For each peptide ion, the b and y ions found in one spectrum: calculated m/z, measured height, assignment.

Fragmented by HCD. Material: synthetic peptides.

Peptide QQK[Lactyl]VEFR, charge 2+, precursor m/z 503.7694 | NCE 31
175.119 : 463 [y1]
257.124 : 185 [b2]
275.653 : 3 [y4^2]
322.187 : 1000 [y2]
343.179 : 3 [b5^2]
375.711 : 165 [y5^2]
439.740 : 28 [y6^2]
451.230 : 930 [y3]
457.241 : 39 [b3]
550.298 : 867 [y4]
556.309 : 12 [b4]
750.414 : 701 [y5]
832.420 : 13 [b6]
878.473 : 73 [y6]

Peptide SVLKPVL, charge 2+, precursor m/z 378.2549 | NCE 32
132.102 : 162 [y1]
187.108 : 382 [b2]
231.170 : 35 [y2]
300.192 : 47 [b3]
328.223 : 1000 [y3]
334.739 : 20 [y6^2]
428.287 : 13 [b4]
456.318 : 111 [y4]
525.340 : 38 [b5]
569.402 : 804 [y5]
624.408 : 114 [b6]
668.471 : 17 [y6]

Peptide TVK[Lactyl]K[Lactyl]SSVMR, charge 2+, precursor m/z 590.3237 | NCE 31
175.119 : 161 [y1]
201.123 : 305 [b2]
306.159 : 115 [y2]
390.208 : 14 [y6^2]
401.239 : 357 [b3]
405.228 : 40 [y3]
490.266 : 776 [y7^2]
492.260 : 156 [y4]
539.800 : 79 [y8^2]
579.292 : 746 [y5]
601.356 : 30 [b4]
688.388 : 6 [b5]
775.420 : 1 [b6]
779.408 : 727 [y6]
874.488 : 4 [b7]
979.524 : 1000 [y7]
1005.529 : 1 [b8]
1078.593 : 17 [y8]

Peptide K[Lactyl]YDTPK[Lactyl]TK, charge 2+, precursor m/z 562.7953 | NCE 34
147.113 : 307 [y1]
248.160 : 123 [y2]
364.187 : 185 [b2]
448.277 : 75 [y3]
479.214 : 181 [b3]
545.329 : 854 [y4]
580.261 : 67 [b4]
646.377 : 426 [y5]
761.404 : 1000 [y6]
924.467 : 722 [y7]

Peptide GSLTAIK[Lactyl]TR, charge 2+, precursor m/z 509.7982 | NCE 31
145.061 : 68 [b2]
175.119 : 155 [y1]
258.145 : 102 [b3]
276.167 : 168 [y2]
295.187 : 76 [y4^2]
330.706 : 25 [y5^2]
359.193 : 149 [b4]
372.219 : 27 [b7^2]
430.230 : 56 [b5]
476.283 : 456 [y3]
589.367 : 763 [y4]
660.404 : 857 [y5]
743.430 : 52 [b7]
761.452 : 1000 [y6]
874.536 : 78 [y7]

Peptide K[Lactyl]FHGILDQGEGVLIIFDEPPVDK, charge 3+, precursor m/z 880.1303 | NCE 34
147.113 : 149 [y1]
262.140 : 118 [y2]
328.182 : 25 [b5^2]
442.237 : 40 [b7^2]
458.261 : 141 [y4]
485.251 : 47 [b3]
506.267 : 50 [b8^2]
534.777 : 60 [b9^2]
542.272 : 49 [b4]
555.314 : 1000 [y5]
599.299 : 114 [b10^2]
627.809 : 280 [b11^2]
655.356 : 130 [b5]
677.344 : 104 [b12^2]
684.356 : 149 [y6]
733.886 : 61 [b13^2]
768.440 : 95 [b6]
799.383 : 131 [y7]
883.467 : 169 [b7]
946.452 : 324 [y8]
992.517 : 58 [y18^2]
1011.526 : 156 [b8]
1059.536 : 286 [y9]
1068.547 : 78 [b9]
1172.620 : 207 [y10]
1197.590 : 158 [b10]
1254.611 : 363 [b11]
1285.704 : 92 [y11]
1353.680 : 229 [b12]
1466.764 : 85 [b13]